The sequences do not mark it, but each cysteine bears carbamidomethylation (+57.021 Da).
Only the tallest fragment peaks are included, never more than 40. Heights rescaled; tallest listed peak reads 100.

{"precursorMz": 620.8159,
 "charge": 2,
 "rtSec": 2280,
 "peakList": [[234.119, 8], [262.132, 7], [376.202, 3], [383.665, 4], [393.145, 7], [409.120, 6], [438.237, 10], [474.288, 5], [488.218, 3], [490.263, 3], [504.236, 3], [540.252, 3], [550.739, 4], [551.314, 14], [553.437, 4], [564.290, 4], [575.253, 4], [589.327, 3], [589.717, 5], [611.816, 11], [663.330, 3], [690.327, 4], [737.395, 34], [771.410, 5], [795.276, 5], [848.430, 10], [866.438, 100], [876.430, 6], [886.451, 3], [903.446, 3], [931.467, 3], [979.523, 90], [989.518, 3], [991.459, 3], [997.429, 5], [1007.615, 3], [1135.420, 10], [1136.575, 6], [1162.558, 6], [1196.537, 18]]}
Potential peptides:
* NFLEWIGAYK	high, 99%
Matched intensity: 65%
Bonds covered: 6 of 9
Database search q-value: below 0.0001
Precursor neutral mass: 1239.617 Da
Order not fixed by the main ion series: N1-F2, G7-A8, Y9-K10
Fragment matches: 438.237: y4, 490.263: y8++, 504.236: b4, 551.314: y5, 611.816: precursor-H2O++, 690.327: b5, 737.395: y6, 848.430: y7-H2O, 866.438: y7, 931.467: b8, 979.523: y8

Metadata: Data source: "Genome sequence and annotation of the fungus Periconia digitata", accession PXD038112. Sample from Periconia digitata. Recorded for this sample: strain: Y3 (CNCM I-4278); material: mycelium. Proteolysis: trypsin. Measured on timsTOF Pro.